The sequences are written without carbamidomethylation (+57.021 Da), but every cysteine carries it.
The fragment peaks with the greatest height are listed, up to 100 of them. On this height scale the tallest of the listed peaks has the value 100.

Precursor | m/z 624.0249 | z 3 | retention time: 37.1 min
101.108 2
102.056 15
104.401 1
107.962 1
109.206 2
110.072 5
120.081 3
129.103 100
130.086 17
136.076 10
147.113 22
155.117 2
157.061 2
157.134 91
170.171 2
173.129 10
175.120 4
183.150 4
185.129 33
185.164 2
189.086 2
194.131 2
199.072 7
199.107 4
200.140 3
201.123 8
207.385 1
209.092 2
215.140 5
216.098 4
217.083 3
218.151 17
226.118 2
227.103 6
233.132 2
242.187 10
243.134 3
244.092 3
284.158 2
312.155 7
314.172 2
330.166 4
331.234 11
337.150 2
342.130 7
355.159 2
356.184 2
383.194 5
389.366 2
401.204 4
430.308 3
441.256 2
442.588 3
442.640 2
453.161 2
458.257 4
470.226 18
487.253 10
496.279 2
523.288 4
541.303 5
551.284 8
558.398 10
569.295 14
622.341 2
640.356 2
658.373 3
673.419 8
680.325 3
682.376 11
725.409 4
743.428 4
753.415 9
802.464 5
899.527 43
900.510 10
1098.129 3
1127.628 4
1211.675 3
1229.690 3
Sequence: ALESLKTVEPEDKVIAK
Confidence: 0.99
Close rivals: n/a
Modified residues: none
Chemical formula: C83H144N20O28
Monoisotopic mass: 1869.0459 Da
Error: +3.7 ppm
Share of listed intensity explained: 78%
Cleavages seen: 12 of 16
Observed mass: 1869.053 Da
Interpreted peaks: 147.113 y1, 218.151 y2, 331.234 y3, 430.308 y4, 558.398 y5, 673.419 y6, 802.464 y7, 899.527 y8, 1127.628 y10, 185.129 b2, 314.172 b3, 401.204 b4, 743.428 b7, 129.103 y1-H2O, 130.086 y1-NH3, 200.140 y2-H2O, 201.123 y2-NH3, 441.256 y8-H2O++, 1211.675 y11-NH3, 383.194 b4-H2O, 496.279 b5-H2O, 725.409 b7-H2O, 157.134 a2, 189.086 ES-CO internal, 199.072 ES-H2O internal, 199.107 EP-CO internal, 209.092 EP-H2O internal, 215.140 LE-CO internal, 217.083 ES internal, 227.103 EP internal, 242.187 LK internal, 243.134 LE internal, 312.155 LES-H2O internal, 330.166 LES internal, 342.130 PED internal, 470.226 PEDK internal, 569.295 PEDKV internal, 682.376 PEDKVI internal, 101.108 imm(K), 102.056 imm(E)

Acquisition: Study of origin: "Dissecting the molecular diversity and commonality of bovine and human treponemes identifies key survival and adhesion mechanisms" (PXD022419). Conditions of this sample: material: cell pellet. The proteins underwent trypsin digestion. Measured on Q Exactive.